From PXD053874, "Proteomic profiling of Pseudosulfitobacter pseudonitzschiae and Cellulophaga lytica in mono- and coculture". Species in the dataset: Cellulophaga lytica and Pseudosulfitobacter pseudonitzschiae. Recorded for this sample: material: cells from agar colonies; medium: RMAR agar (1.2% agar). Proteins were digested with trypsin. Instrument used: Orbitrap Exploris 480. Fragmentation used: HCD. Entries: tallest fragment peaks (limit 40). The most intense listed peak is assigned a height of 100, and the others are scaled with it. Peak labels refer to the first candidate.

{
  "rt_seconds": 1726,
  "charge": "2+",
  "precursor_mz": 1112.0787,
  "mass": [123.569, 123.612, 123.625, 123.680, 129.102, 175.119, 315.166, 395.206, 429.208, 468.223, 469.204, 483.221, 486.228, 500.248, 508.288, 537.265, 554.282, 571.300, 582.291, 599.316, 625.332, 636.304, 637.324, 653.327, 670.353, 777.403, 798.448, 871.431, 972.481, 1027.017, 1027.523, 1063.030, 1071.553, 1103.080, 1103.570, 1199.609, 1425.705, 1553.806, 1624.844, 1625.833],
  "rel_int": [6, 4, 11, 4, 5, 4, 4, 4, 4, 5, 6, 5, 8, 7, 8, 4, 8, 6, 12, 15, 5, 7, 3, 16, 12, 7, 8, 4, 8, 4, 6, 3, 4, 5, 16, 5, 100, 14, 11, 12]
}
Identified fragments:
mz,ion
175.119,y1
395.206,y3
508.288,y4
637.324,y5
871.431,y7
972.481,y8
1071.553,y9
1199.609,y10
1425.705,y12
1553.806,y13
777.403,y13++
1624.844,y14
1027.017,y18++
486.228,b5
599.316,b6
670.353,b7
798.448,b8
468.223,b5-H2O
469.204,b5-NH3
582.291,b6-NH3
653.327,b7-NH3
1103.080,prec-H2O++
1103.570,prec-NH3++
315.166,internal SNL
429.208,internal NSNL
1027.523,y18++ isotope
Best candidate: VANSNLAKPEQVTSFELGYR
Confidence: 99%
Formula: C98H155N27O32
Error: +4.4 ppm
Share of listed intensity explained: 77%
Bonds covered: 13 of 19
From protein: TonB-dependent receptor (Celly_1047, F0RES1)
Organism: Cellulophaga lytica
Neutral mass: 2222.143 Da
Order taken from the database: V1-A2, N3-N5, P9-E10, S14-F15, G18-Y19